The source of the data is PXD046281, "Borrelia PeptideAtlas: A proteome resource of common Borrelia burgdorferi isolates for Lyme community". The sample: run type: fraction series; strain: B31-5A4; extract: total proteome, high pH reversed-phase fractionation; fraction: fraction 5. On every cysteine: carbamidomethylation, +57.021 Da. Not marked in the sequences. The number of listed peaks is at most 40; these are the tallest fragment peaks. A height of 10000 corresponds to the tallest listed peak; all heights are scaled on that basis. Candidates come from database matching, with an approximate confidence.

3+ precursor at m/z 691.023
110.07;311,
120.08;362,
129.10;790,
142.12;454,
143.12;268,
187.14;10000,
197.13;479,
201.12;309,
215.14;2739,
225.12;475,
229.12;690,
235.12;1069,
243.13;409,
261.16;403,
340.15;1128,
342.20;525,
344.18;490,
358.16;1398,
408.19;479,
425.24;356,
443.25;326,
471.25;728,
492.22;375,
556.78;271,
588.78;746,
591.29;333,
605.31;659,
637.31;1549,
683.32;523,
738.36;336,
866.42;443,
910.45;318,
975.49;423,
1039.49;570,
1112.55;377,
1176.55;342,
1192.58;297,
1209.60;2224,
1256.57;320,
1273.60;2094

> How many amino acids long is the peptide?
17 amino acid residues.

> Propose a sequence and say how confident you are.
TIELDLLPHEQVFQM[Oxidation]NK (prob. 0.99)

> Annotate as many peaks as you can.
187.14 -> a2, 215.14 -> b2, 1209.60 -> y10-CH4SO, 1273.60 -> y10, 637.31 -> y10++, 358.16 -> internal ELD, 340.15 -> internal ELD-H2O, 235.12 -> internal PH, 129.10 -> y1-H2O, 588.78 -> y9++, 471.25 -> internal IELD, 229.12 -> internal LD, 605.31 -> y10-CH4SO++, 1039.49 -> y8, 342.20 -> internal LDL, 683.32 -> y5, 344.18 -> b3, 197.13 -> b2-H2O, 408.19 -> y3, 225.12 -> internal IE-H2O, 975.49 -> y8-CH4SO, 243.13 -> internal IE, 261.16 -> y2, 1112.55 -> y9-CH4SO, 492.22 -> internal PHEQ, 120.08 -> F immonium, 1176.55 -> y9, 738.36 -> internal PHEQVF, 591.29 -> internal PHEQV, 1256.57 -> y10-NH3, 910.45 -> y7, 110.07 -> H immonium, 201.12 -> internal LD-CO, 556.78 -> y9-CH4SO++

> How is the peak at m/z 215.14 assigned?
At m/z 215.14: b2, corresponding to the first 2 residues (TI), charge 1+.